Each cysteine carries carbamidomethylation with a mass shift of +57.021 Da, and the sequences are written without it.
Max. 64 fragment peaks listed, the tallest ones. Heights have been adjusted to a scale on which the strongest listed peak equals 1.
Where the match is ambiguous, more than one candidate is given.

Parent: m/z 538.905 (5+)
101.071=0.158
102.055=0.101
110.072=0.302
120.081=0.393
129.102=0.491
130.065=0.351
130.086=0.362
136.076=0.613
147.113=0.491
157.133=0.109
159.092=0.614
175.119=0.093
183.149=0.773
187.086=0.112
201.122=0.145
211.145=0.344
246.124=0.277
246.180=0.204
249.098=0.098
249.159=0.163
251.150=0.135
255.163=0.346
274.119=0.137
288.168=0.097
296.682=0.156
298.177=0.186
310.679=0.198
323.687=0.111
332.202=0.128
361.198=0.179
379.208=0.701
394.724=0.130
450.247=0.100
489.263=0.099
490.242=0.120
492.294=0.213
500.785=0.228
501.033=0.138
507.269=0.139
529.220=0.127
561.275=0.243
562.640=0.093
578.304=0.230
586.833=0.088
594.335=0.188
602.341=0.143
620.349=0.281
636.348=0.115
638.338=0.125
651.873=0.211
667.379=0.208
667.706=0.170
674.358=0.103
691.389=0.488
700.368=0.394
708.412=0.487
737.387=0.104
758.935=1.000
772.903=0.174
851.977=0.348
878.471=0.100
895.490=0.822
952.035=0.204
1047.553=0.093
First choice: LQHIQAPLSWTLVRPHIYGYAVK (near certain, 99%)
Modified residues: none
Intensity explained: 73%
Taxon: Mus musculus
Measured neutral mass: 2689.489 Da
Assigned peaks: imm Q 101.071; imm H 110.072; y1-H2O 129.102; y1-NH3 130.086; imm Y 136.076; y1 147.113; imm W 159.092; internal PL-CO 183.149; internal LS 201.122; internal PL 211.145; internal SW-CO 246.124; y2 246.180; internal HI 251.150; internal SW 274.119; internal PLS 298.177; b5++ 310.679; b3-H2O 361.198; b3 379.208; b7++ 394.724; internal HIQA 450.247; b4 492.294; internal QHIQ 507.269; y10++ 602.341; b5 620.349; b11++ 638.338; y11++ 651.873; y17+++ 667.379; b6-NH3 674.358; b6 691.389; y6 700.368; y12++ 708.412; y13++ 758.935; y14++ 851.977; y15++ 895.490; y16++ 952.035; y9 1047.553

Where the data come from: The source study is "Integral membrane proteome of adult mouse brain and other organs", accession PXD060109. Sample source (organism): Mus musculus. Proteolysis was carried out with trypsin.